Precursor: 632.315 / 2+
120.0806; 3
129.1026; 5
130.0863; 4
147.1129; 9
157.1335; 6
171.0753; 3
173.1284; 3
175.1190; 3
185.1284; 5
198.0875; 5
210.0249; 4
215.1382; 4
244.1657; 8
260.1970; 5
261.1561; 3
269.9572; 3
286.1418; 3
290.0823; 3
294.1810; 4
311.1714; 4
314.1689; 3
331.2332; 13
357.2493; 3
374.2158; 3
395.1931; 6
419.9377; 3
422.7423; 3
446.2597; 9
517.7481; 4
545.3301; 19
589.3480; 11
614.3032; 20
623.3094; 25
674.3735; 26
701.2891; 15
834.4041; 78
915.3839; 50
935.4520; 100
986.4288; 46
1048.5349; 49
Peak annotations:
  147.1129 y1
  260.1970 y2
  331.2332 y3
  446.2597 y4
  545.3301 y5
  674.3735 y6
  834.4041 y7
  935.4520 y8
  1048.5349 y9
  129.1026 y1-H2O
  130.0863 y1-NH3
  198.0875 b2-H2O
  311.1714 b3-H2O
  701.2891 b6-H2O
  915.3839 b8-H2O
  986.4288 b9-H2O
  623.3094 prec-H2O^2+
  157.1335 internal AL-CO
  185.1284 internal AL
  215.1382 internal LT
  286.1418 internal VDA
  290.0823 internal C(cam)E
Candidate: QSLTC(cam)EVDALK
P(correct): 99%
Close rivals: none
Elemental formula: C52H90N14O20S; Calculated monoisotopic mass: 1262.6177 Da; Bonds covered: 9 of 10; Measured neutral mass: 1262.615 Da; Peptide ends: one end was not made by the enzyme

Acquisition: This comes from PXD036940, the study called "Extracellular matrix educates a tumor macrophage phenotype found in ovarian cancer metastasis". The sample analysed here came from Homo sapiens. Decellularized tissue sections; ECM enriched, solubilized in 8 M urea, reduced, alkylated, Lys-C and trypsin digested; label-free nanoUPLC-MS/MS (Orbitrap), Mascot search. Experimental condition: clinical group: ovarian cancer metastasis; extract: ECM enrichment, urea solubilization, trypsin digest. The proteins had been digested by trypsin. Recorded on Q Exactive.